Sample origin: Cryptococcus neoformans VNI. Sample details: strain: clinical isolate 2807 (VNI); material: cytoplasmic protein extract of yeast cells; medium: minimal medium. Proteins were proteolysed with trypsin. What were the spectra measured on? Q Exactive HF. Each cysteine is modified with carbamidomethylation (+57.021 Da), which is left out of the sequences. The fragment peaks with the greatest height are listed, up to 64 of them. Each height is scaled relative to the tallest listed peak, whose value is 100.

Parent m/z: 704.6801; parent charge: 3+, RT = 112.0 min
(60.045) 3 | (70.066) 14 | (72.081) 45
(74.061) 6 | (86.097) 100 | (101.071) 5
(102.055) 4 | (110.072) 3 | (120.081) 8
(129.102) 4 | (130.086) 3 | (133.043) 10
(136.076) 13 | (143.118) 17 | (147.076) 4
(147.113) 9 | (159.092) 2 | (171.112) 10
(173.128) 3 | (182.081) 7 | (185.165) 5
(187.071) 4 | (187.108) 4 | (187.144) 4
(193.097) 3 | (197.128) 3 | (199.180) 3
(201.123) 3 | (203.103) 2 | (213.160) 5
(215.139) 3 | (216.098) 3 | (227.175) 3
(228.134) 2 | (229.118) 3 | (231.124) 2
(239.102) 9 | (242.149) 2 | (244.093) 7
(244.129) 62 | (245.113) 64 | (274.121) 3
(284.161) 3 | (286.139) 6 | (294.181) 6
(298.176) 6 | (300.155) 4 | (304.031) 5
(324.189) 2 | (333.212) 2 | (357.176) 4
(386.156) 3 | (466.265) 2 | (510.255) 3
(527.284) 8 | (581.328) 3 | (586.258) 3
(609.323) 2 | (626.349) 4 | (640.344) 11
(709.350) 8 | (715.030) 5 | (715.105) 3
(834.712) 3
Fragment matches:
imm L/I 86.097
imm V 72.081
a2 143.118
imm C(cam) 133.043
b2 171.112
y1 147.113
imm F 120.081
y6 709.350
b5 527.284
DQ internal 244.093
y2 294.181
b3 286.139
y1(2+) 74.061
imm Q 101.071
LV-CO internal 185.165
LV internal 213.160
y1-H2O 129.102
LDQ internal 357.176
b6 626.349
imm E 102.055
TL-CO internal 187.144
TL-H2O internal 197.128
LC internal 274.121
TL internal 215.139
LD internal 229.118
imm S 60.045
VT-CO internal 173.128
y11(2+) 586.258
VT internal 201.123
y1-NH3 130.086
b5-NH3 510.255
DQ-CO internal 216.098
TT internal 203.103
b6-NH3 609.323
QL internal 242.149
y4 466.265
Candidate: GLDQLVTTLCGSSANETAFK, probability 90%
Mods: only the fixed ones
Chemical formula: C89H146N24O33S
Mass error: -1.0 ppm
Matched intensity: 56%
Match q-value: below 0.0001
Protein: 4-aminobutyrate aminotransferase (CNAG_02366, J9VMK2)
Residues: 149-168